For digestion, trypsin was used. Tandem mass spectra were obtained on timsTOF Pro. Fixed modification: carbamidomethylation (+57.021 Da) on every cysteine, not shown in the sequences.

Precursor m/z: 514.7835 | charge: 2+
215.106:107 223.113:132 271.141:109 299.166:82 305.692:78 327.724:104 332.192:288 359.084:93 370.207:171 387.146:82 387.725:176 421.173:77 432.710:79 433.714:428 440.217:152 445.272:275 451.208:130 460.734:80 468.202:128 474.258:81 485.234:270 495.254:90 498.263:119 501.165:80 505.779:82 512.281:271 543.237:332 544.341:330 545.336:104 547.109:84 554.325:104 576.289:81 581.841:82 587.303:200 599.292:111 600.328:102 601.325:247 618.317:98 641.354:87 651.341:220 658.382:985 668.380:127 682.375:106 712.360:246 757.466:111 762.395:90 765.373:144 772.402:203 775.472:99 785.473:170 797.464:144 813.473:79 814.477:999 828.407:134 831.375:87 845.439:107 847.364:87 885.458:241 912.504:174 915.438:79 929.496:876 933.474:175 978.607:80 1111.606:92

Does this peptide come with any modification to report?
Modifications to report: none.

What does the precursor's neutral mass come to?
Computed: 1027.552 Da. Method: (m/z − 1.00728) × 2.

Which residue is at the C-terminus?
Lysine [K].

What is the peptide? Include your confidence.
VDGVNVLNAK
Estimated confidence: 0.99

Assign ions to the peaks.
y3 +NAK (332.192), y4 +L (445.272), y5 +V (544.341), y6 +N (658.382), y7 +V (757.466), y8 +G (814.477), y9 +D (929.496), b2 +VD (215.106), b5 +GVN (485.234), y6-NH3 (641.354), y8-NH3 (797.464), b5-NH3 (468.202), p-H2O++ (505.779), internal-GVN (271.141), internal-GVNV (370.207)